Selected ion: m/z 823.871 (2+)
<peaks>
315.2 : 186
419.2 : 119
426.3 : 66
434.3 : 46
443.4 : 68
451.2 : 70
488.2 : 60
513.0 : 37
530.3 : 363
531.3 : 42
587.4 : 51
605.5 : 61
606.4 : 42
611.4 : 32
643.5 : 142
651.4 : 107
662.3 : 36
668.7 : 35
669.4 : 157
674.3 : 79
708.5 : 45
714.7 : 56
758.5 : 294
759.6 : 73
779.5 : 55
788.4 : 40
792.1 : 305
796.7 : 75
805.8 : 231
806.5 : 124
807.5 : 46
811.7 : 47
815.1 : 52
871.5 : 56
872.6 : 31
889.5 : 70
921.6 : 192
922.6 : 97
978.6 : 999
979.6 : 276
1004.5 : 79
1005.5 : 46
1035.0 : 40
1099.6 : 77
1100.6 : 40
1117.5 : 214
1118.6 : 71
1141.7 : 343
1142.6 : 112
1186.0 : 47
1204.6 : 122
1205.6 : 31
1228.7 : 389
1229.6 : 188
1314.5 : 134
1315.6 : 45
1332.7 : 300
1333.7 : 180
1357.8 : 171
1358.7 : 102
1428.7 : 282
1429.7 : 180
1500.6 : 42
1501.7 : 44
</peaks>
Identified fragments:
315.2 → y3
443.4 → y4
530.3 → y5
643.5 → y6
758.5 → y7
921.6 → y8
978.6 → y9
1141.7 → y10
1228.7 → y11
1357.8 → y12
1428.7 → y13
788.4 → y14++
419.2 → b4
669.4 → b6
889.5 → b8
1004.5 → b9
1117.5 → b10
1204.6 → b11
1332.7 → b12
1429.7 → b13
1500.6 → b14
426.3 → y4-NH3
779.5 → y14-H2O++
488.2 → b5-H2O
651.4 → b6-H2O
708.5 → b7-H2O
871.5 → b8-H2O
1099.6 → b10-H2O
1314.5 → b12-H2O
815.1 → precursor-H2O++
531.3 → y5 isotope
759.6 → y7 isotope
872.6 → b8-H2O isotope
922.6 → y8 isotope
979.6 → y9 isotope
1005.5 → b9 isotope
1100.6 → b10-H2O isotope
1118.6 → b10 isotope
1142.6 → y10 isotope
1205.6 → b11 isotope
1229.6 → y11 isotope
1333.7 → b12 isotope
1358.7 → y12 isotope
1501.7 → b14 isotope
Putative peptide: AM[Oxidation]AESYGYDISQPAK [0.99]
PTMs: oxidation on M2
Chemical formula: C71H107N17O26S
Calculated monoisotopic mass: 1645.7294 Da
Intensity explained: 82%
Cleavages seen: 14 of 14
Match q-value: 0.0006
Protein's organism: Butyrivibrio fibrisolvens
Neutral mass: 1645.727 Da
Stretches of unproven order: none

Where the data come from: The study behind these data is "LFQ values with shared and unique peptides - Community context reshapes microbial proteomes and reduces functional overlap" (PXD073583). The sample: medium: YCFA medium. The protease here was trypsin. Fragment ions were generated by CID. Low-resolution MS/MS; allow 0.5 m/z on fragment masses.